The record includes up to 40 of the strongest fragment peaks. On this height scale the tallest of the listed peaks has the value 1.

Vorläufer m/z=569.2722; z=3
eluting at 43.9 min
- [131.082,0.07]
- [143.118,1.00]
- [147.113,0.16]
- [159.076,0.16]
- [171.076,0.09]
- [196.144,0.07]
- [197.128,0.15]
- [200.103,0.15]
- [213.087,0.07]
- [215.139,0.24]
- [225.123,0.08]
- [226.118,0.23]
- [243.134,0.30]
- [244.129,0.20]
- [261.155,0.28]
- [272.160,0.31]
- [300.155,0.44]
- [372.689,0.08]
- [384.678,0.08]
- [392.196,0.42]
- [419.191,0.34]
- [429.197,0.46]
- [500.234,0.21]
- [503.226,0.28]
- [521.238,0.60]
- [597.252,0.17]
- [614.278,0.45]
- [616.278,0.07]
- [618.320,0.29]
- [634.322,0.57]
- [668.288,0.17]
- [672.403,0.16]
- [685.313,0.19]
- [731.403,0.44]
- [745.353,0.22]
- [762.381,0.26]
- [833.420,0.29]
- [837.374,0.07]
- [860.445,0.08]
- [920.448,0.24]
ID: [Carbamidomethyl]-LEEAGGATSAQIEMNK
How sure: fair, 75%
Observed mass: 1704.795 Da
Assigned peaks:
143.118,a1+
521.238,y4+
634.322,y5+
429.197,b3+
614.278,b6+
300.155,b2+
392.196,y3+
272.160,a2+
243.134,int(IE)
833.420,y7+
503.226,y4-H2O+
261.155,y2+
762.381,y6+
920.448,y8+
215.139,int(IE-CO)
745.353,y6-NH3+
500.234,b4+
244.129,y2-NH3+
685.313,b7+
159.076,int(SA)
147.113,y1+
200.103,int(AQ)
372.689,y6-H2O++
225.123,int(IE-H2O)
131.082,y2++

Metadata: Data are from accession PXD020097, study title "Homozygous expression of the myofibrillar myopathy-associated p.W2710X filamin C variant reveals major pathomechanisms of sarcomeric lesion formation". Taxonomy: Mus musculus. Laser microdissection of type I and II soleus fiber sarcoplasm; formic acid lysis, reduction/alkylation, tryptic digestion; ~200 ng peptides on UltiMate 3000 nano LC coupled to Q Exactive, label-free DDA; Mascot search, spectral counting. Sample conditions: material: soleus muscle fiber sarcoplasm, laser-microdissected; extract: tryptic digest. The digesting enzyme was trypsin. Spectra were acquired on Q Exactive.